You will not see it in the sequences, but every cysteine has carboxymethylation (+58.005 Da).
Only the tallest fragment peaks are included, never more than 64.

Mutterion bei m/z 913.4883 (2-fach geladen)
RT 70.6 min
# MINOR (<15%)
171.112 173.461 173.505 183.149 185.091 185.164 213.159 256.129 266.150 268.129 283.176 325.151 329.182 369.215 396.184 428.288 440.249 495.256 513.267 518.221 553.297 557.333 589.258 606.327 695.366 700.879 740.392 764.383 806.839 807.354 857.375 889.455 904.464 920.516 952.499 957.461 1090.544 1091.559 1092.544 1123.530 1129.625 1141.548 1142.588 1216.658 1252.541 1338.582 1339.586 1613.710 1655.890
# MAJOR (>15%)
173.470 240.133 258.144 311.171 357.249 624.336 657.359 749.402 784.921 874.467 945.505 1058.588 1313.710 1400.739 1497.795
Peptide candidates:
1. AVSAPSPSALAPGYAEPLK: very high, 98%
Mods: none
Molecular formula: C83H132N20O26
Theoretical neutral mass: 1824.9622 Da
Mass error: -0.1 ppm
Cleavages seen: 12 of 18
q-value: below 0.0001
Observed mass: 1824.962 Da
Assignments: 171.112 (b2); 185.091 (int(PS)); 240.133 (b3-H2O); 256.129 (int(SAP)); 258.144 (b3); 311.171 (b4-H2O); 329.182 (b4); 357.249 (y3); 369.215 (int(PSAL)); 440.249 (int(PSALA)); 495.256 (b6-H2O); 513.267 (b6); 518.221 (int(PGYAE)); 553.297 (int(PSPSAL)); 557.333 (y5); 657.359 (y13^2); 700.879 (y14^2); 740.392 (y15-H2O^2); 749.402 (y15^2); 784.921 (y16^2); 874.467 (y8); 945.505 (y9); 1058.588 (y10); 1129.625 (y11); 1216.658 (y12); 1313.710 (y13); 1400.739 (y14); 1497.795 (y15)

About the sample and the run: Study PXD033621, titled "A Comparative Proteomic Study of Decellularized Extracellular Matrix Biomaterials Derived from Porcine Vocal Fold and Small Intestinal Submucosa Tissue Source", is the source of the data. The sample derives from Sus scrofa. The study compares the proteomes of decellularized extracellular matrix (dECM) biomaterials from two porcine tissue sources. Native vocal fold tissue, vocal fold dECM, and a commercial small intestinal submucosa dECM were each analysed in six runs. Enzyme: trypsin. The instrument in this experiment was Orbitrap Fusion.